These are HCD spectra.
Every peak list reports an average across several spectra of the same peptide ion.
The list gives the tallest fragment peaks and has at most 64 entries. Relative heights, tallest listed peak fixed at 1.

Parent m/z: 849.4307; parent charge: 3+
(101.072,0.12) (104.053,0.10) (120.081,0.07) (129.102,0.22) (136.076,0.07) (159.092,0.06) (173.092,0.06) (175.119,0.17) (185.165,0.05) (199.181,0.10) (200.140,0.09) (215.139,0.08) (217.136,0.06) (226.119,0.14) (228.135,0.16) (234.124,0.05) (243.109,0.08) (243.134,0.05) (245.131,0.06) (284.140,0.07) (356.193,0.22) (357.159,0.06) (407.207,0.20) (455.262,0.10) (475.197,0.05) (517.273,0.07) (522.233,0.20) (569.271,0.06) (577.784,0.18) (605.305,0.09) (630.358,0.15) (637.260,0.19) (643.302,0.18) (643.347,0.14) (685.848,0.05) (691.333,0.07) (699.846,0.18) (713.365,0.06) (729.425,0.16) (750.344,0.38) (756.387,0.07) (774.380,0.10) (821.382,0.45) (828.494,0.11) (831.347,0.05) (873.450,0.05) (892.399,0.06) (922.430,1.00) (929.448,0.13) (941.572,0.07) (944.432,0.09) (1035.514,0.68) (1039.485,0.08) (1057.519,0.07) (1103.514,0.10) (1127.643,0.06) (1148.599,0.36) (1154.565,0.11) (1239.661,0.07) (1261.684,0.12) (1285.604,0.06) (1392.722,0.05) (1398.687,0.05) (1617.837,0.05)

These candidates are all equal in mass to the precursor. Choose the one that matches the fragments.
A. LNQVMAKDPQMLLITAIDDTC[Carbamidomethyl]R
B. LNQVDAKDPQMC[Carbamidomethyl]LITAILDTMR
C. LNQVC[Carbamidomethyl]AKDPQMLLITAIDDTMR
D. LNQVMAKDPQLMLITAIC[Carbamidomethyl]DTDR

The answer is C.

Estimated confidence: 0.99
Assigned peaks:
101.072: imm. Q
104.053: imm. M
173.092: TA internal
175.119: y1
200.140: a2
215.139: IT internal
217.136: ML-28 internal
226.119: PQ internal
228.135: b2
243.109: NQ internal
245.131: ML internal
356.193: b3
357.159: PQM internal
407.207: y3
455.262: b4
475.197: C[Carbamidomethyl]AKD internal
522.233: y4
569.271: b10-17^2
577.784: b10^2
637.260: y5
643.302: b11^2
691.333: b12-17^2
699.846: b12^2
750.344: y6
756.387: b13^2
821.382: y7
922.430: y8
929.448: b8
1035.514: y9
1148.599: y10
1154.565: b10
1261.684: y11
1285.604: b11
1392.722: y12
1398.687: b12
1617.837: y14